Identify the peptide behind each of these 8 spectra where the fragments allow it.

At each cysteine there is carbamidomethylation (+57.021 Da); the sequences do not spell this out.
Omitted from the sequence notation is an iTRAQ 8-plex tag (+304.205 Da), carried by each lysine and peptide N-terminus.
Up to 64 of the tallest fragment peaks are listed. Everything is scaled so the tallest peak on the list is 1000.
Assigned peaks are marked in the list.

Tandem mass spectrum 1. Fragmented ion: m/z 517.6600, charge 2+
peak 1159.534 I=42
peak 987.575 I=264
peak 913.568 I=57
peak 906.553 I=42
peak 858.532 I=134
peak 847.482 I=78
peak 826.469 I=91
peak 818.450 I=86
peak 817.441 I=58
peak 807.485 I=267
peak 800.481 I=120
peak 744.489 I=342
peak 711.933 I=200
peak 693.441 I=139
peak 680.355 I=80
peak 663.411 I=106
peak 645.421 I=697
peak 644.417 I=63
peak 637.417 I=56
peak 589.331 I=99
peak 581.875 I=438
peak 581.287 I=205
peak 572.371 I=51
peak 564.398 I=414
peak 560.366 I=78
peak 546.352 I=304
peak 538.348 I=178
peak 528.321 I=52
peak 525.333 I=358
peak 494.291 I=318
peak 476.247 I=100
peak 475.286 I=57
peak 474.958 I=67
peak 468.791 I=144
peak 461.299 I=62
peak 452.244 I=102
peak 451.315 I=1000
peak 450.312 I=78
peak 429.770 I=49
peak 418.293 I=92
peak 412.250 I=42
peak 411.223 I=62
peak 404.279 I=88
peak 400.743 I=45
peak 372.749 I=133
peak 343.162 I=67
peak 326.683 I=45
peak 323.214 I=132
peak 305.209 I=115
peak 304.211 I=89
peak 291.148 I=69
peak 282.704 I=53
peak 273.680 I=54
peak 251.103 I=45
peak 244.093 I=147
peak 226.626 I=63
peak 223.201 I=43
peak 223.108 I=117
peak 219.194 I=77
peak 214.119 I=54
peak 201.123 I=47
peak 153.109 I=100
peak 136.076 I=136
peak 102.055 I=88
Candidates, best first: not identified
Neutral mass: 1033.305 Da

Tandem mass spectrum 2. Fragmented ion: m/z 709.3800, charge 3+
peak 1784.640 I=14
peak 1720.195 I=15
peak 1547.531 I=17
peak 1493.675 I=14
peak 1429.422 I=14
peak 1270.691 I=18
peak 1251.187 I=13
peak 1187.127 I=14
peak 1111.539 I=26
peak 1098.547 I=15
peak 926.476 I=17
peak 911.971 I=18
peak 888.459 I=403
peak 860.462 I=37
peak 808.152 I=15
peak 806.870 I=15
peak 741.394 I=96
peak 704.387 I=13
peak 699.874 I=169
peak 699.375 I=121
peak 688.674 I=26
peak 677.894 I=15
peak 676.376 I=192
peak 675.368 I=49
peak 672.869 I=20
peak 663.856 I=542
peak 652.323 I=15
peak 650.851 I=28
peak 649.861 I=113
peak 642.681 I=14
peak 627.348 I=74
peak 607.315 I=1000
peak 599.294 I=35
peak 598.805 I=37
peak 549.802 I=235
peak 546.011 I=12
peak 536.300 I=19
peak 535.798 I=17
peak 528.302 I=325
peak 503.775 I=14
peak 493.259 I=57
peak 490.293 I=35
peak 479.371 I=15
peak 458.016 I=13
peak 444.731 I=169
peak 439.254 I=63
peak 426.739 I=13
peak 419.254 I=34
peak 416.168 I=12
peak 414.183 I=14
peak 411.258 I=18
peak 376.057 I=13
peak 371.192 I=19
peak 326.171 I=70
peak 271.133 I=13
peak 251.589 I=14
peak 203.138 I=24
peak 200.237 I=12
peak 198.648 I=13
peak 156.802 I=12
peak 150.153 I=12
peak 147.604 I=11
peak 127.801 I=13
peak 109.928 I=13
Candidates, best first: no confident match
Neutral mass: 2125.118 Da

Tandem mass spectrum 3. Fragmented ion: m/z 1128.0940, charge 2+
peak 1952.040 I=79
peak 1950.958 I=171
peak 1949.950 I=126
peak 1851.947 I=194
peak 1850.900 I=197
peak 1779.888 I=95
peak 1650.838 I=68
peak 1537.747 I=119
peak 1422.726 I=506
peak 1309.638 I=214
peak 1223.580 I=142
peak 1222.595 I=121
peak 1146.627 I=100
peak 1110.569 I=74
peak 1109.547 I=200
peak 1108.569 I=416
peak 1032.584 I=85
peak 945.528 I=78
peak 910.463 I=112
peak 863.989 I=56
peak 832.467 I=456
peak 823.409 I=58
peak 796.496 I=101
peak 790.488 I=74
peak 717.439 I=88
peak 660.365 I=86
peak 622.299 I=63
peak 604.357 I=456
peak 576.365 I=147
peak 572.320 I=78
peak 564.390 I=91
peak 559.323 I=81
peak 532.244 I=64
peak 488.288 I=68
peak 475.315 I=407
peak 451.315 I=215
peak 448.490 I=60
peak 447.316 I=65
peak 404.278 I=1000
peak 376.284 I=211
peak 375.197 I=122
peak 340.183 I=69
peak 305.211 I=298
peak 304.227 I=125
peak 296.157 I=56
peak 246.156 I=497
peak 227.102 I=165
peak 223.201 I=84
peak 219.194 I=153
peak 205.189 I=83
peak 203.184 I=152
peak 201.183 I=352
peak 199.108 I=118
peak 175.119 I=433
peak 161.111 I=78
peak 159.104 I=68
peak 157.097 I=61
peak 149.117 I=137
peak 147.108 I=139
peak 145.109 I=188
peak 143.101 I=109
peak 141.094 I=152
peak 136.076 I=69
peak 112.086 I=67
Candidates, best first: no reliable match
Neutral mass: 2254.173 Da

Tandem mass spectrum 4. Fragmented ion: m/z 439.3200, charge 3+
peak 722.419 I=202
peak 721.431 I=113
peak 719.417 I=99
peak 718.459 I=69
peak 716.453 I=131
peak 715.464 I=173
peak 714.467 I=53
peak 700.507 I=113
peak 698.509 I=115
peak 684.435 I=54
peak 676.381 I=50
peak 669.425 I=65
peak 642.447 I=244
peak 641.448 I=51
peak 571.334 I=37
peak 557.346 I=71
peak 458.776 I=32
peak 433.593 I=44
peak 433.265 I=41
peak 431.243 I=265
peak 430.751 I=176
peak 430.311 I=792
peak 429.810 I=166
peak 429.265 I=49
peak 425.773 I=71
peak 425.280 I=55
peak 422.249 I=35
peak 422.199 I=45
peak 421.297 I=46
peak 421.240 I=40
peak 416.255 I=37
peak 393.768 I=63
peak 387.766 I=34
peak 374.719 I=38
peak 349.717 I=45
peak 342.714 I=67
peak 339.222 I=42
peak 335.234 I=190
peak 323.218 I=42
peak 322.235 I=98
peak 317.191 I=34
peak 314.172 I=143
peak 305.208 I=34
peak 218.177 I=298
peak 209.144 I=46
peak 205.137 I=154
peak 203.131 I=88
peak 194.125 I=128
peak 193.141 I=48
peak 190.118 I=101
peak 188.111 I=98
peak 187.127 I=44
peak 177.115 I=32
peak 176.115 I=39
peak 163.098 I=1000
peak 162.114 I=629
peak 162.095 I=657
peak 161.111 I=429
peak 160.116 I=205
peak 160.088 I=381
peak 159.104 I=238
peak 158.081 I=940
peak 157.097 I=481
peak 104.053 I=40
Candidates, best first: not identified
Neutral mass: 1314.938 Da

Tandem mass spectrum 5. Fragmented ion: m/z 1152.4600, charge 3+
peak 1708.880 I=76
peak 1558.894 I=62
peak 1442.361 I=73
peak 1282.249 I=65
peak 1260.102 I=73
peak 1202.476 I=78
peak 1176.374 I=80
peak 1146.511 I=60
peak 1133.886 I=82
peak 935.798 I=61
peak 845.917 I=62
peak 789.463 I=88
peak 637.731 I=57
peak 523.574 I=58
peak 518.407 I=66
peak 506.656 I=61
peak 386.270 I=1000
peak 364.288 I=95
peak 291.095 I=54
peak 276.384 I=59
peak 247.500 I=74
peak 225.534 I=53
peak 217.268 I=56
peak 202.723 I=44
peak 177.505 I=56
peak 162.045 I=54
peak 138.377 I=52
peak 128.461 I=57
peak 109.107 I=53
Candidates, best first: unassigned
Neutral mass: 3454.358 Da

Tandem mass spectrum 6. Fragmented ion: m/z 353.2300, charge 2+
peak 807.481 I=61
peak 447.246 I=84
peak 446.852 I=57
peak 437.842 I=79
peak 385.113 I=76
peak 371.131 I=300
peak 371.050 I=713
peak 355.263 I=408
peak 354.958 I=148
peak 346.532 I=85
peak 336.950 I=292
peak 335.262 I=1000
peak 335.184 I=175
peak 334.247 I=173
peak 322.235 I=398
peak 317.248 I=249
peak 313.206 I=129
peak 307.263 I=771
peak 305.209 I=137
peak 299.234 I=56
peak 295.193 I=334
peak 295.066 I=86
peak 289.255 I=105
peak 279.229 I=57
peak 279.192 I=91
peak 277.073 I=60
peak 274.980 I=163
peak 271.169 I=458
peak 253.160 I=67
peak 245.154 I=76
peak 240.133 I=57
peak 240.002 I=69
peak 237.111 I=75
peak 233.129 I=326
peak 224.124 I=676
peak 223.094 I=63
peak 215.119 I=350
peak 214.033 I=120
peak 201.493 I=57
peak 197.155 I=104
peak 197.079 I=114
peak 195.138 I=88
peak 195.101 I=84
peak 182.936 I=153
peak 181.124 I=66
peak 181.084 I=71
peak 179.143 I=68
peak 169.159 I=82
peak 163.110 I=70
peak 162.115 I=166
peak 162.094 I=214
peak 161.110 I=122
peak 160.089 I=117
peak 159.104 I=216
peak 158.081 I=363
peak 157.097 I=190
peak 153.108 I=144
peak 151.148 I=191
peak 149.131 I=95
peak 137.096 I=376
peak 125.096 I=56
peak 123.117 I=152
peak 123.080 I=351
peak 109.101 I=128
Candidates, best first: none found
Neutral mass: 704.445 Da

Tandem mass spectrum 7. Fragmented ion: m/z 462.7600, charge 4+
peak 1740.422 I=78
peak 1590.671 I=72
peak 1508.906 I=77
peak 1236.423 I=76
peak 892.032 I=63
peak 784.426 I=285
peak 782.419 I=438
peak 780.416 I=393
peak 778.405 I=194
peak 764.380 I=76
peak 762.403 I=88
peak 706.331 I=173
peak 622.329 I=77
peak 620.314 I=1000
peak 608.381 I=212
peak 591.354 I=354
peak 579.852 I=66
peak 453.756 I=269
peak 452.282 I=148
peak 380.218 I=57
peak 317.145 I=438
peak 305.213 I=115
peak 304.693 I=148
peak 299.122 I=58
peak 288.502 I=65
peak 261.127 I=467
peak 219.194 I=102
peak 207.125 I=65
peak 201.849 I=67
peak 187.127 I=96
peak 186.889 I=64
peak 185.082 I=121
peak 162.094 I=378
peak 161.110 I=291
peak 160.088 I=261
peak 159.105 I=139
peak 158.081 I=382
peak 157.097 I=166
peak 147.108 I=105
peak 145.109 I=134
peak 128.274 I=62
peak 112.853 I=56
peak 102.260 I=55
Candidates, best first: no reliable match
Neutral mass: 1847.011 Da

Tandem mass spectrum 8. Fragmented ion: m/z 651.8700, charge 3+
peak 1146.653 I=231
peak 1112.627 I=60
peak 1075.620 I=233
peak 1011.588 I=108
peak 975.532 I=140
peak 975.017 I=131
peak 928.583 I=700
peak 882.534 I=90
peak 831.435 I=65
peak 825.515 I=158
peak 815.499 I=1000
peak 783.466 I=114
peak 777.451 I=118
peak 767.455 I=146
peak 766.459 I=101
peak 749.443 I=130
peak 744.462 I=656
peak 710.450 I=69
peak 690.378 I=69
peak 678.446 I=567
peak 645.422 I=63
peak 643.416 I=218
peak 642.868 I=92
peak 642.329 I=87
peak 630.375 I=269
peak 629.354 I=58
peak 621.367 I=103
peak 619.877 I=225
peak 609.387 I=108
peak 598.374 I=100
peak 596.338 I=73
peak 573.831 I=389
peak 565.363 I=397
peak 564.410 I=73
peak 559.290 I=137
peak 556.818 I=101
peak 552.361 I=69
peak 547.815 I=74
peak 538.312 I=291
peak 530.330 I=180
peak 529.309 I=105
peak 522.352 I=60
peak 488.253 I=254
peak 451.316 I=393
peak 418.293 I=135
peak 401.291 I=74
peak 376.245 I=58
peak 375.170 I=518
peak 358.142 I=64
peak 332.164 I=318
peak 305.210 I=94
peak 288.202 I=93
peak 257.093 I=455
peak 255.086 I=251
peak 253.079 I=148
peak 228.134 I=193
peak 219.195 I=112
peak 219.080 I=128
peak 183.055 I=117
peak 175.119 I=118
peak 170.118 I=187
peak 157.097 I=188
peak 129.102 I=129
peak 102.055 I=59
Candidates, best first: no reliable match
Neutral mass: 1952.588 Da

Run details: This sample is of Phaeodactylum tricornutum origin. Trypsin digestion, iTRAQ 8-plex labelling, fractionation, IMAC phosphopeptide enrichment for phospho runs, LC-MS/MS on LTQ Orbitrap Velos or Velos Pro. The peptides result from digestion with trypsin. These spectra were measured on LTQ Orbitrap Velos.